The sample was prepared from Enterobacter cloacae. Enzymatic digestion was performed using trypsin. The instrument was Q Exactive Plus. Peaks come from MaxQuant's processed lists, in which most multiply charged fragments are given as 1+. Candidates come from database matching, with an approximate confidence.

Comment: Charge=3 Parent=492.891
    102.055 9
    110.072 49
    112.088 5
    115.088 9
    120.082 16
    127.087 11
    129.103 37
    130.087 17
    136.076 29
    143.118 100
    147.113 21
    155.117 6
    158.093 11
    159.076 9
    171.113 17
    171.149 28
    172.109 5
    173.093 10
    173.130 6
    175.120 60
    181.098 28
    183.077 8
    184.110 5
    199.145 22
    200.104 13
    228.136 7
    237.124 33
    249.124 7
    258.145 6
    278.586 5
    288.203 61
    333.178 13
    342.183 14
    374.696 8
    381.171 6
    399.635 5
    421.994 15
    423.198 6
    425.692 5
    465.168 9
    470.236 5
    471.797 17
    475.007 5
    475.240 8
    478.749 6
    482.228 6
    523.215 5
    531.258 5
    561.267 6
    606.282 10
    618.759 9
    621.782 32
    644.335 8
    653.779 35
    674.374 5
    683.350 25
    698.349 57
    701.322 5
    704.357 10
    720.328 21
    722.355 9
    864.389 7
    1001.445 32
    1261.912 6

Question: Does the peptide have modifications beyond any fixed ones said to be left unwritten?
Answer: Yes, report oxidation on M5 and carbamidomethylation on C7.

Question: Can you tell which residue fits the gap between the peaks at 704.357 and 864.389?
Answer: A residue mass of 160.031, that of cysteine (C) with carbamidomethylation, matches the observed gap of 160.032.

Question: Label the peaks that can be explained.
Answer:
y1: 147.113
y3: 333.178
y7: 704.357
y8: 864.389
y9: 1001.445
y12^2+: 653.779
b2: 171.113
b10^2+: 523.215
y1-H2O: 129.103
y1-NH3: 130.087
y2-H2O: 258.145
y12-CH4SO^2+: 621.782
y13-H2O^2+: 701.322
a2: 143.118
imm. E: 102.055
imm. H: 110.072

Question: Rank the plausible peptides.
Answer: GIASM(+15.99)HC(+57.02)SANVGEK [secure, 99%]

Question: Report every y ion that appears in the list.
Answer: y1, y3, y7, y8, y9 and y12.

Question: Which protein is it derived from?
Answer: Phosphoenolpyruvate carboxykinase (ATP) (pckA, A0A411IME6), residues 226 to 239; number of other genes with the same peptide: 1.